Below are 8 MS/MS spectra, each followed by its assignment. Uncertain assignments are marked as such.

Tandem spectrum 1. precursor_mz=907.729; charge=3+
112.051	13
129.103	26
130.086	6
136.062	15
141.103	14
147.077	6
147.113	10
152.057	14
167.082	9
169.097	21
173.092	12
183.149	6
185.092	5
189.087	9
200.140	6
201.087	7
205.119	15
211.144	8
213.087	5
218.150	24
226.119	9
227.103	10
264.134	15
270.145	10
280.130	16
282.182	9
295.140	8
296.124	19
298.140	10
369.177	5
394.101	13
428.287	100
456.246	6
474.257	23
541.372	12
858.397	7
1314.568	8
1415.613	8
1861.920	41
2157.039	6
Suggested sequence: EAPAPQS[Phospho]PPPS[Phospho]PEKEASKEEPATSV selected as M+1
Conf.: 45%
Competing matches: EAPAPQS[Phospho]PPPSPEKEAS[Phospho]KEEPATSV selected as M+1, probability 25%; EAPAPQSPPPS[Phospho]PEKEAS[Phospho]KEEPATSV selected as M+1, probability 15%
Localization is not certain.
Labelled peaks (top candidate): 173.092 a2 | 201.087 b2 | 205.119 y2 | 270.145 a3 | 280.130 b3-18 | 298.140 b3 | 369.177 b4 | 394.101 int. S[Phospho]PE | 456.246 y5-18 | 474.257 y5 | 1861.920 y18-98

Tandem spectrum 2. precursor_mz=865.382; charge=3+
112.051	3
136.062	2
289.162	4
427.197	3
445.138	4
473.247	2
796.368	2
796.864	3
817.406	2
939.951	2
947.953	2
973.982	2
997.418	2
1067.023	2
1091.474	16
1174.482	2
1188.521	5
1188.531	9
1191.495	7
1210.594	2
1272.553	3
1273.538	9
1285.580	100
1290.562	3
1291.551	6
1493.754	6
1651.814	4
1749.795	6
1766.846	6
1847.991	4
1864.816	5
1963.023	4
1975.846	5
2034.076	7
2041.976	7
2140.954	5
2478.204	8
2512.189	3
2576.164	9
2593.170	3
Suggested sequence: QRS[Phospho]WGEAINSVPPPPYQSDDNR selected as M+1
Conf.: 45%
Competing matches: QRSWGEAINS[Phospho]VPPPPYQSDDNR selected as M+1, probability 10%; YSGFFQDGTPLTGS[Phospho]RASDLDHSR, probability 5%
Labelled peaks (top candidate): 289.162 y2 | 1091.474 y9 | 1188.531 y10 | 1191.495 b10-18 | 1210.594 b11-98 | 1285.580 y11 | 1290.562 b11-18 | 1291.551 b11-17

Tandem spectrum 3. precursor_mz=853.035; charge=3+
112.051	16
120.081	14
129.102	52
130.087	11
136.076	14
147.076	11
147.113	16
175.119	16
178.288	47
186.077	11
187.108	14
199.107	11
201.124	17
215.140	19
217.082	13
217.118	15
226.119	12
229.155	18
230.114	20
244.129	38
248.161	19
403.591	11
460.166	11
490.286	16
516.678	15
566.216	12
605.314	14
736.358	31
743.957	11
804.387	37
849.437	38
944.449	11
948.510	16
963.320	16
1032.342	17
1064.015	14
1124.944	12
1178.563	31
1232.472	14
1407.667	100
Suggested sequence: RSSSSS[Phospho]SGM[Oxidation]SVTQDDVLMDLETK selected as M+1
Conf.: 15%
Competing matches: RSSSS[Phospho]SSGM[Oxidation]SVTQDDVLMDLETK selected as M+1, probability 15%; RSSS[Phospho]SSSGM[Oxidation]SVTQDDVLMDLETK selected as M+1, probability 15%; RSSSSSS[Phospho]GM[Oxidation]SVTQDDVLMDLETK selected as M+1, probability 15%
Localization is not certain.
Labelled peaks (top candidate): 129.102 y1-18 | 130.087 y1-17 | 147.113 y1 | 187.108 int. SV | 201.124 int. VT | 230.114 int. TQ | 248.161 y2 | 460.166 int. TQDD | 490.286 y4 | 516.678 b10-18^2+ | 566.216 b11-18^2+ | 605.314 y5 | 736.358 y6 | 849.437 y7 | 948.510 y8 | 963.320 b9 | 1032.342 b10-18 | 1178.563 y10 | 1232.472 b12-18 | 1407.667 y12

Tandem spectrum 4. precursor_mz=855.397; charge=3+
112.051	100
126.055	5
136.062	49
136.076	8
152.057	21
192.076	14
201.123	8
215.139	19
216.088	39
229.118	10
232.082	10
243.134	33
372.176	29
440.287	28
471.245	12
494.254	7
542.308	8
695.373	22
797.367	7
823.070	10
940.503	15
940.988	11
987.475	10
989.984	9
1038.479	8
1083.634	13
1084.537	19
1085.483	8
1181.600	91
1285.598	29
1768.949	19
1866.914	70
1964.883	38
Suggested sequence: LEEVEPVKT[Phospho]PT[Phospho]PPPPSVS[Phospho]PPVK
Conf.: 75%
Competing matches: LEEVEPVKT[Phospho]PT[Phospho]PPPPS[Phospho]VSPPVK, probability 10%
Localization is not certain.
Labelled peaks (top candidate): 201.123 int. EV-28 | 215.139 a2 | 229.118 int. EV | 243.134 b2 | 372.176 b3 | 440.287 y4 | 471.245 b4 | 494.254 y9^2+ | 542.308 y11-98^2+ | 987.475 y9 | 1038.479 y18-18^2+ | 1083.634 y11-98 | 1084.537 y10 | 1181.600 y11 | 1285.598 b11-98 | 1866.914 y17-98 | 1964.883 y17

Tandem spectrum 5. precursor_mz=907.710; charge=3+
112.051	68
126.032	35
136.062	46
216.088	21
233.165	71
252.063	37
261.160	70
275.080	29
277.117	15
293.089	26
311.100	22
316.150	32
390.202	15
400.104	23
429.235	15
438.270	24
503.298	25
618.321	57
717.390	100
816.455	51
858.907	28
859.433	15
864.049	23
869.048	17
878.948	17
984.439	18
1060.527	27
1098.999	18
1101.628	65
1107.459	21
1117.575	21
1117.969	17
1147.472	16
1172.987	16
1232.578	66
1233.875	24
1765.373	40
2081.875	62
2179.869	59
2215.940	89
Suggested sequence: IFEPDKM[Oxidation]DDS[Phospho]SQN[Deamidated]GDEVVDQTVR
Conf.: 90%
Mods: oxidation on M7, phosphorylation on S10 and deamidation on N13 | Bond coverage: 9 of 22
Labelled peaks: 233.165 a2 | 261.160 b2 | 390.202 b3 | 503.298 y4 | 618.321 y5 | 717.390 y6 | 816.455 y7 | 1060.527 y9 | 1107.459 b9 | 1232.578 y11

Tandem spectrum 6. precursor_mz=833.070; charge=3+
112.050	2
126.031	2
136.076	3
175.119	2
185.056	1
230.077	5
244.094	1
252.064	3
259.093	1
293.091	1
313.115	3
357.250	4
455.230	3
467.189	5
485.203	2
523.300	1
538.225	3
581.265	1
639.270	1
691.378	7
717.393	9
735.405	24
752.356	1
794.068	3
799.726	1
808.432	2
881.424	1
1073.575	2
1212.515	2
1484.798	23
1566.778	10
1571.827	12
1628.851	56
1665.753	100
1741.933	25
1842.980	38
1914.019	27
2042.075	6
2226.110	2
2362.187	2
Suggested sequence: ATS[Phospho]DQATLGSPGTRPPAPPPNLDR selected as M+1
Conf.: 50%
Competing matches: AT[Phospho]SDQATLGSPGTRPPAPPPNLDR selected as M+1, probability 40%
Localization is not certain.
Labelled peaks (top candidate): 175.119 y1 | 244.094 int. DQ | 485.203 b5-98 | 808.432 y7 | 1073.575 y10 | 1484.798 y14 | 1571.827 y15 | 1628.851 y16 | 1741.933 y17 | 1842.980 y18 | 1914.019 y19 | 2042.075 y20 | 2226.110 y22-98

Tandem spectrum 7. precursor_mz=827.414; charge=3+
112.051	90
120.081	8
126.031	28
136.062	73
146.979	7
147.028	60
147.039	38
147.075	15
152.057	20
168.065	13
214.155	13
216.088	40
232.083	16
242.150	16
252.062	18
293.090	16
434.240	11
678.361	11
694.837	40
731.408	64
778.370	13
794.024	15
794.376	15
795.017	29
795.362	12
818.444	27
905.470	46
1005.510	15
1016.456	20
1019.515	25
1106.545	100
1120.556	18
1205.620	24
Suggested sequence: QLLGKDS[Phospho]PNLQVSNSSPTVTASR selected as M+1
Conf.: 90%
Mods: phosphorylation on S7 | Bond coverage: 8 of 22
Labelled peaks: 214.155 a2 | 242.150 b2 | 434.240 y4 | 731.408 y7 | 818.444 y8 | 905.470 y9 | 1016.456 b9-17 | 1019.515 y10 | 1106.545 y11 | 1205.620 y12

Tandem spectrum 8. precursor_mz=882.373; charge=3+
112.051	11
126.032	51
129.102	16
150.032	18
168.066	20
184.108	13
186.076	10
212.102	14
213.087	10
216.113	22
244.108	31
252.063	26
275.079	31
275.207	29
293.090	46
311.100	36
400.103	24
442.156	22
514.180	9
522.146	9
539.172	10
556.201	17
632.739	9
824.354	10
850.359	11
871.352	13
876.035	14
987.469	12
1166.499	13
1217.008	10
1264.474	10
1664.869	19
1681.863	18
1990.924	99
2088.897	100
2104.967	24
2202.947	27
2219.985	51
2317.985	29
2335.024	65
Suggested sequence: NPDDNPDIEKLEGYDS[Phospho]DEAGDKK selected as M+1
Conf.: 90%
Mods: phosphorylation on S16 | Bond coverage: 6 of 22
Labelled peaks: 129.102 y1-18 | 184.108 a2 | 212.102 b2 | 213.087 int. PD | 275.207 y2 | 442.156 b4 | 514.180 y9-17^2+ | 539.172 b5-17 | 556.201 b5 | 632.739 y11^2+ | 876.035 precursor-18^3+ | 1166.499 y11-98 | 1217.008 y21^2+ | 1264.474 y11 | 1990.924 y18-98 | 2088.897 y18 | 2104.967 y19-98 | 2202.947 y19 | 2219.985 y20-98 | 2317.985 y20 | 2335.024 y21-98

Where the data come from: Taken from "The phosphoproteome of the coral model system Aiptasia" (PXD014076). Organism of origin: Exaiptasia diaphana. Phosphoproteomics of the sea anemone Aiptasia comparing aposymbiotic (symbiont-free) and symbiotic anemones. Digested with trypsin. Peaks come from MaxQuant's processed lists, in which most multiply charged fragments are given as 1+.